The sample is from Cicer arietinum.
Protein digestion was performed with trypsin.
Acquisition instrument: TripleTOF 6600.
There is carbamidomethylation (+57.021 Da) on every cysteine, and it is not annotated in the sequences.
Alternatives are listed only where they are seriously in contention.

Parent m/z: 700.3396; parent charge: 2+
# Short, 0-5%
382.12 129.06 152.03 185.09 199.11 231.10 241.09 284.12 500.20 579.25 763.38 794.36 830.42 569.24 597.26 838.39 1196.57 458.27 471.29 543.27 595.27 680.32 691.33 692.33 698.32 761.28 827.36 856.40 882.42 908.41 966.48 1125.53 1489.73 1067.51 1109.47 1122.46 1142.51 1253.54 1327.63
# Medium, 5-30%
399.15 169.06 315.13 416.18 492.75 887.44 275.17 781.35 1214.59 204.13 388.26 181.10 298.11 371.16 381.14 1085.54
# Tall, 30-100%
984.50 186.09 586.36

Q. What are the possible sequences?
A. GQETPGEDPTLAGK [confident]

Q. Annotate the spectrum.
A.
- 169.06: b_2-NH3+
- 181.10: int TP-H2O
- 186.09: b_2+
- 199.11: int TP
- 204.13: y_2+
- 231.10: int ET
- 275.17: y_3+
- 298.11: b_3-NH3+
- 315.13: b_3+
- 388.26: y_4+
- 399.15: b_4-NH3+
- 416.18: b_4+
- 471.29: y_5-H2O+
- 492.75: y_10++
- 543.27: y_11++
- 586.36: y_6+
- 691.33: precursor-H2O++
- 830.42: y_8+
- 887.44: y_9+
- 966.48: y_10-H2O+
- 984.50: y_10+
- 1085.54: y_11+
- 1196.57: y_12-H2O+
- 1214.59: y_12+

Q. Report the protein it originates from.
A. Beta-D-xylosidase 1 (LOC101495166, A0A1S2XDT5), residues 171 to 184.

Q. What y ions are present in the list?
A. y2, y3, y4, y6, y8, y9, y10, y11 and y12.

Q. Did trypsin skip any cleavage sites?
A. Zero missed sites.